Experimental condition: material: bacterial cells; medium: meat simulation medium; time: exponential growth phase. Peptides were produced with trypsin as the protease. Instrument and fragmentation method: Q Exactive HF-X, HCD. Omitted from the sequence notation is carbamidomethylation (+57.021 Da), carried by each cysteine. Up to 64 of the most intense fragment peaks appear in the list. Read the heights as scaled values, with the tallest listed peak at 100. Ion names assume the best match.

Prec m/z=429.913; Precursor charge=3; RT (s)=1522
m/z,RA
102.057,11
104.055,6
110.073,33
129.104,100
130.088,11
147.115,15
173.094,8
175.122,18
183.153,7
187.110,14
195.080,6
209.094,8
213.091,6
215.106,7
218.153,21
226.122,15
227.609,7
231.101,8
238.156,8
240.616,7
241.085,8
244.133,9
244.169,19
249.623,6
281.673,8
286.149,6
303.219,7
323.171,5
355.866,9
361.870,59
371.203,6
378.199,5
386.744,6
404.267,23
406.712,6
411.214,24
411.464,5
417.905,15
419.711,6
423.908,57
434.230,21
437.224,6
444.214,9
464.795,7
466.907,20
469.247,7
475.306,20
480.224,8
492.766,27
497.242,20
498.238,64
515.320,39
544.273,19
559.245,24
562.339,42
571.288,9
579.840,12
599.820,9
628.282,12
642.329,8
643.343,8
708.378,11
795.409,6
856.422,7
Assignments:
498.24 b4-H2O
423.91 prec-H2O(3+)
562.34 y5
515.32 y9(2+)
404.27 y3
475.31 y4
175.12 y1
579.84 y10(2+)
708.38 b6-H2O
102.06 a1
231.10 a2
241.09 b2-H2O
238.16 y4(2+)
281.67 y5(2+)
464.80 y8(2+)
303.22 y2
249.62 b4-H2O(2+)
795.41 b7-H2O
386.74 y7(2+)
Sequence: EETRPLSATKR - 0.99
Protein's organism: Brochothrix thermosphacta | Precursor neutral mass: 1286.717 Da | Cleavage: one end was not made by the enzyme | Residues whose order the peaks leave open: P5-L6